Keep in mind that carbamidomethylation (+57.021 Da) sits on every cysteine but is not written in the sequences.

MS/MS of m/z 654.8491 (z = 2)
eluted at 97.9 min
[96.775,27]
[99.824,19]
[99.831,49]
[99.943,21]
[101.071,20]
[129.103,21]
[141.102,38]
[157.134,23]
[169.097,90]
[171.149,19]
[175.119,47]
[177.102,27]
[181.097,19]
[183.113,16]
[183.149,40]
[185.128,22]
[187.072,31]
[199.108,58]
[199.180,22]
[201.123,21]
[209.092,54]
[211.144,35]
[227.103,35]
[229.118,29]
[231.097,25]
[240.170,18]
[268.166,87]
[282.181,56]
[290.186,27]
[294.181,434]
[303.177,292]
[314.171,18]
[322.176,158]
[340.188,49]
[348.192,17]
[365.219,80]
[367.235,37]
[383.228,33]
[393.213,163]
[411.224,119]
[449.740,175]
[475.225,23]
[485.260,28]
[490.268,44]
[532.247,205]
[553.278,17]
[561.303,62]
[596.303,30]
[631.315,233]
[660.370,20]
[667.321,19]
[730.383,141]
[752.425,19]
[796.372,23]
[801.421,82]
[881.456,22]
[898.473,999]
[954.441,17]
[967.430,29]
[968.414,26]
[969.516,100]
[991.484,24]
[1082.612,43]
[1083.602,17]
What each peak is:
y1: 175.12
y2: 303.18
y4: 475.23
y5: 532.25
y6: 631.32
y7: 730.38
y8: 801.42
y9: 898.47
y9^2+: 449.74
y10: 969.52
y10^2+: 485.26
b2: 227.10
b3: 340.19
b4: 411.22
b2-H2O: 209.09
b3-H2O: 322.18
b4-H2O: 393.21
b5-H2O: 490.27
b6-H2O: 561.30
b7-H2O: 660.37
a2: 199.11
a4: 383.23
int AP-CO: 141.10
int LA-CO: 157.13
int AP: 169.10
int PL-CO: 183.15
int LA: 185.13
int PL: 211.14
int PAV: 268.17
int PLA: 282.18
int PAVV: 367.24
immonium Q: 101.07
First choice: EPLAPAVVGGDQR
Chance of being right: 0.99
Runners-up: none
Theoretical neutral mass: 1307.6834 Da | Mass error: +0.2 ppm | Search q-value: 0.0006 | Neutral mass: 1307.684 Da

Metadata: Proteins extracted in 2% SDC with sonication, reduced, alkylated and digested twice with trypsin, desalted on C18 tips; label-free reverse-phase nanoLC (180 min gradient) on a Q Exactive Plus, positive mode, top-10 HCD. Protease: trypsin. Fragmented using HCD.